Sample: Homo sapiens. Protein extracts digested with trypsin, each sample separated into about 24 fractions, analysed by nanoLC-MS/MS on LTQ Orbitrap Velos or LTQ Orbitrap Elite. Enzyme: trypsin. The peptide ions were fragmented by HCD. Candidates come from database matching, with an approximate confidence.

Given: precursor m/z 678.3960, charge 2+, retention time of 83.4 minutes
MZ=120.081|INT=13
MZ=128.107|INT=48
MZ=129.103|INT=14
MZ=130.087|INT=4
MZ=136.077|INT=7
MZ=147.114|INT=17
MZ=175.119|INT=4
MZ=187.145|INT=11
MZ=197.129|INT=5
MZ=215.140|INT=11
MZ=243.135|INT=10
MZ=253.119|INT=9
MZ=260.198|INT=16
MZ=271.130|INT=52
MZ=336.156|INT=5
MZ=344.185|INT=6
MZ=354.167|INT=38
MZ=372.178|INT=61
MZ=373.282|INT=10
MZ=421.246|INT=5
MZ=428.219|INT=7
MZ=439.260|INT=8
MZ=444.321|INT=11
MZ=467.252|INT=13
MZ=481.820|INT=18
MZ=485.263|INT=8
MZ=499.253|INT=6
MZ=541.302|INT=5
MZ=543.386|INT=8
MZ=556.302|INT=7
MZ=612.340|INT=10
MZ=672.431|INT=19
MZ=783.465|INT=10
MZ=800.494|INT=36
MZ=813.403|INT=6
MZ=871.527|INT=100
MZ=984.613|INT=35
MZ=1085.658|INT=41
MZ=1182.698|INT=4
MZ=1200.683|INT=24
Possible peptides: {"[Acetyl]-LDTLAQEVALLK": 0.99}
Molecular formula: C61H106N14O20
Error: +4.9 ppm
Intensity explained: 88%
Bonds covered: 11 of 11
Protein: Tetranectin (CLEC3B, P05452)
Protein's organism: Homo sapiens
Measured neutral mass: 1354.777 Da
Annotated peaks: 128.107 a(1); 129.103 y(1)-H2O; 130.087 y(1)-NH3; 147.114 y(1); 187.145 internal-TL-CO; 197.129 internal-TL-H2O; 215.140 internal-TL; 243.135 a(2); 253.119 b(2)-H2O; 260.198 y(2); 271.130 b(2); 344.185 a(3); 354.167 b(3)-H2O; 372.178 b(3); 373.282 y(3); 428.219 internal-AQEV; 444.321 y(4); 467.252 b(4)-H2O; 485.263 b(4); 543.386 y(5); 556.302 b(5); 672.431 y(6); 783.465 y(7)-NH3; 800.494 y(7); 813.403 b(7); 871.527 y(8); 984.613 y(9); 1085.658 y(10); 1200.683 y(11)